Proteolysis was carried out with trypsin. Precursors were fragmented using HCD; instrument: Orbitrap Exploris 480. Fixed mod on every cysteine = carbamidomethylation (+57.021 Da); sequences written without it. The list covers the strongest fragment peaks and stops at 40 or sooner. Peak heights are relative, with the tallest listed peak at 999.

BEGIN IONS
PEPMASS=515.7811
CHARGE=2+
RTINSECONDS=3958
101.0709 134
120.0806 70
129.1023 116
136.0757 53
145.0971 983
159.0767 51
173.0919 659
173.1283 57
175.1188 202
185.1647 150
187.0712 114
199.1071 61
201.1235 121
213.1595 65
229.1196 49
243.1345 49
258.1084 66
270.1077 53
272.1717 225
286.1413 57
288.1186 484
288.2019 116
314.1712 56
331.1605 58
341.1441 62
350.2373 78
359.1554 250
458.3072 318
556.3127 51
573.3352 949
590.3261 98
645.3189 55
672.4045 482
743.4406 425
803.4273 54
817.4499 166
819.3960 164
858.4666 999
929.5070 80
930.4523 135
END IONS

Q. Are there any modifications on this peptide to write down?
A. Yes. On the peptide: deamidation on N6.

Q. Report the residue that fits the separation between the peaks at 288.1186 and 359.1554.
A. A gap of 71.0368 fits alanine (A), residue mass 71.0371.

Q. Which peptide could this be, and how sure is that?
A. TADAVN[+0.9840]GLLR
Conf.: very strong, 99%

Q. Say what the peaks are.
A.
m/z 175.1188: y1
m/z 288.2019: y2
m/z 458.3072: y4
m/z 573.3352: y5
m/z 672.4045: y6
m/z 743.4406: y7
m/z 858.4666: y8
m/z 929.5070: y9
m/z 173.0919: b2
m/z 288.1186: b3
m/z 359.1554: b4
m/z 556.3127: y5-NH3
m/z 270.1077: b3-H2O
m/z 341.1441: b4-H2O
m/z 145.0971: a2
m/z 331.1605: a4
m/z 159.0767: AD-CO internal
m/z 187.0712: AD internal
m/z 258.1084: ADA internal
m/z 286.1413: DAV internal

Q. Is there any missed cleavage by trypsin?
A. None.

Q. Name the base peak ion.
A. m/z 858.4666, ion y8, the last 8 residues (DAVNGLLR), charge 1+.